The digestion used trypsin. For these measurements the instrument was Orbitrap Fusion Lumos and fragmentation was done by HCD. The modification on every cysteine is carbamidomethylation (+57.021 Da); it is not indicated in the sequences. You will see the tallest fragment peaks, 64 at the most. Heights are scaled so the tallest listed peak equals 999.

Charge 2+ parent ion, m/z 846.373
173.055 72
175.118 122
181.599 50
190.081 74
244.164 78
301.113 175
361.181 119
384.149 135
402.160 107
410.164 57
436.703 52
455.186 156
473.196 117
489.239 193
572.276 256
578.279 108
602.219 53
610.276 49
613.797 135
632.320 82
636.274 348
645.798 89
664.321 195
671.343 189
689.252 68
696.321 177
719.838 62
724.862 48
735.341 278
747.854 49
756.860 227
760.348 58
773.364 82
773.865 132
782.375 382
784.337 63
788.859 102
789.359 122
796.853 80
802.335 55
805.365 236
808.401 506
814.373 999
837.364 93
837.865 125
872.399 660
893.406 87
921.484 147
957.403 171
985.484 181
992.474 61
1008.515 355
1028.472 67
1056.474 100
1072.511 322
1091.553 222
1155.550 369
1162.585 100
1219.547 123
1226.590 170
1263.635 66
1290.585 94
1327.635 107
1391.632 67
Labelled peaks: y1 (175.118), y3 (361.181), y4 (489.239), y5 (636.274), y6 (735.341), y7 (872.399), y7(2+) (436.703), y8 (985.484), y9 (1072.511), y10 (1219.547), y10(2+) (610.276), y11 (1290.585), y11(2+) (645.798), y12 (1391.632), y12(2+) (696.321), y13(2+) (760.348), y14(2+) (788.859), b2 (173.055), b3 (301.113), b4 (402.160), b5 (473.196), b9 (957.403), b10 (1056.474), y5-64 (572.276), y6-64 (671.343), y7-64 (808.401), y8-64 (921.484), y9-64 (1008.515), y10-64 (1155.550), y10-64(2+) (578.279), y11-64 (1226.590), y11-64(2+) (613.797), y12-64 (1327.635), y12-64(2+) (664.321), y14-64(2+) (756.860), b4-18 (384.149), b5-18 (455.186), b6-18 (602.219), b7-18 (689.252), b8-18 (802.335), b9-64 (893.406), b10-64 (992.474), a10 (1028.472), prec-64(2+) (814.373), prec-18(2+) (837.364), prec-17(2+) (837.865), y14(2+)+i (789.359)
Shortlist: {"DGQTAM[Oxidation]SIHVM[Oxidation]QGER": 0.99}
Modified residues: oxidation on M6 and oxidation on M11 | Calculated monoisotopic mass: 1690.7403 Da | Matched intensity: 82% | Backbone bonds with an ion: 13 of 14 | Observed mass: 1690.731 Da | Order not fixed by the main ion series: G13-E14